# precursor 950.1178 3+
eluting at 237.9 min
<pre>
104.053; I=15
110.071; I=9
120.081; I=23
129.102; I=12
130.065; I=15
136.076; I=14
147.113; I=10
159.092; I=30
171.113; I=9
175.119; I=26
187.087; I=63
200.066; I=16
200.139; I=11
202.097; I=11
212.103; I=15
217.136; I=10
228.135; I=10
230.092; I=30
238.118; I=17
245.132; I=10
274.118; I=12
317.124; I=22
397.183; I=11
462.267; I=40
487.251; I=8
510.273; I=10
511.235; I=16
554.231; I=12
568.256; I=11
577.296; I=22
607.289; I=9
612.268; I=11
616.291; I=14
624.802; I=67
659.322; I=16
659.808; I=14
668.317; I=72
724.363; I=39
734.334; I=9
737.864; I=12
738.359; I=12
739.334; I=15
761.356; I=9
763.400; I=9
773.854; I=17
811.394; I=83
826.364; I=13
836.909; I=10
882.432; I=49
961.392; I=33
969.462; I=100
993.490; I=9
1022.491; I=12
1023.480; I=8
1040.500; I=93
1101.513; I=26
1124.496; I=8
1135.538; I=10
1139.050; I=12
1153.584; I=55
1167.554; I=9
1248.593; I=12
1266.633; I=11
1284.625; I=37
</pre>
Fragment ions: y1 +R = 175.119, y4 +STV = 462.267, y5 +D = 577.296, y6 +F = 724.363, y7 +S = 811.394, y8 +A = 882.432, y9 +S = 969.462, y10 +A = 1040.500, y11 +L = 1153.584, y12 +M = 1284.625, y22²⁺ = 1139.050, y23²⁺ +G = 1167.554, b1 +(carb)-W = 230.092, b2 +S = 317.124, y10-H2O = 1022.491, y10-NH3 = 1023.480, b5-H2O = 554.231, a1 = 202.097, int(NL-CO) = 200.139, int(NP) = 212.103, int(LM-CO) = 217.136, int(NL) = 228.135, int(LM) = 245.132, int(NPNA) = 397.183, imm. M = 104.053, imm. F = 120.081, imm. W = 159.092
Top candidate: (carb)-WSPTGPGTNNPNANLMLASASFDSTVR
Certainty: almost certain, 99%
Mods: carbamylation on the N-terminus
Molecular formula: C121H186N36O42S
Theoretical neutral mass: 2847.3246 Da
Intensity explained: 55%
Backbone bonds with an ion: 14 of 26
From protein: F-box-like/WD repeat-containing protein TBL1XR1 (TBL1XR1, Q9BZK7)
Position in protein: 399-425
Species: Homo sapiens
Precursor neutral mass: 2847.332 Da
Residues whose order the peaks leave open: P3-T4, P6-L15, S24-V26

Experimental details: The sample was sourced from Homo sapiens. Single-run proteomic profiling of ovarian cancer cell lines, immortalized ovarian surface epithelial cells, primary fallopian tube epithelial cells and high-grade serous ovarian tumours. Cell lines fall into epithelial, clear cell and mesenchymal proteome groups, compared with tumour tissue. Recorded for this sample: material: cell line; strain: SNU119. Protein digestion was performed with trypsin. Tandem mass spectra were obtained by HCD.